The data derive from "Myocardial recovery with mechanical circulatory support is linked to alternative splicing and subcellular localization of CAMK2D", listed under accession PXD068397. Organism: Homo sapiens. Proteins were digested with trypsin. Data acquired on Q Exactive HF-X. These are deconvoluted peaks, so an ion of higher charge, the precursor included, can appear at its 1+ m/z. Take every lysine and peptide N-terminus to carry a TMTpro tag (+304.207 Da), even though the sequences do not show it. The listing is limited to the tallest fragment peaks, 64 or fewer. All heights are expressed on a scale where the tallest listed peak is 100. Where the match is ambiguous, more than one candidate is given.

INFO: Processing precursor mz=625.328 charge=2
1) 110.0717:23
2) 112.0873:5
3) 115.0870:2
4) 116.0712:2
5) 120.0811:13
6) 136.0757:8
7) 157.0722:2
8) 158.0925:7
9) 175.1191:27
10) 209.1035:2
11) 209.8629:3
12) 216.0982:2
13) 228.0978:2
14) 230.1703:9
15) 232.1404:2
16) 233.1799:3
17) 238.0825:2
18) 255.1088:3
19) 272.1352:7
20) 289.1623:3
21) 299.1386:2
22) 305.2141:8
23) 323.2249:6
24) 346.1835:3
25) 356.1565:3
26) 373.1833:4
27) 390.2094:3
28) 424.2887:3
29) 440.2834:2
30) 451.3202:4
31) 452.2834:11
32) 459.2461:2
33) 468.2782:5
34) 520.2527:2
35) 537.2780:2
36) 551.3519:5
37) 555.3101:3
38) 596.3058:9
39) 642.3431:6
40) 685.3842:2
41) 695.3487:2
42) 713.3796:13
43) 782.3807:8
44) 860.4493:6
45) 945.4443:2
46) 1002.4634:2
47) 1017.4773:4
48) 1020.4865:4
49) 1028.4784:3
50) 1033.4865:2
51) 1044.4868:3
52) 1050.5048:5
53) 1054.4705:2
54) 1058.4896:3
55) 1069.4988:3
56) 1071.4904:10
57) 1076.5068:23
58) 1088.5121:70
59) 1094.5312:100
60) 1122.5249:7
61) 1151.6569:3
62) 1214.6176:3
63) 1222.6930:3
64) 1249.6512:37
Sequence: YSSAFTNR 0.99
PTMs: only the fixed ones
Molecular formula: C49[13C]7H85N13[15N]2O17
Explained intensity: 33%
Cleavages seen: 7 of 7
Protein: Dolichyl-diphosphooligosaccharide--protein glycosyltransferase subunit MAGT1 (MAGT1, Q9H0U3)
Location: 106-113
Taxon: Homo sapiens
Peaks accounted for: immonium R-NH3 (112.0873); immonium F (120.0811); immonium Y (136.0757); y1-NH3 (158.0925); y1 (175.1191); y2-NH3 (272.1352); y2 (289.1623); whole tag (305.2141); y3-NH3 (373.1833); y3 (390.2094); a1 (440.2834); b1 (468.2782); y4-NH3 (520.2527); y4 (537.2780); b2 (555.3101); b3 (642.3431); a4 (685.3842); y6 (695.3487); b4 (713.3796); y7 (782.3807); b5 (860.4493); parent (1249.6512)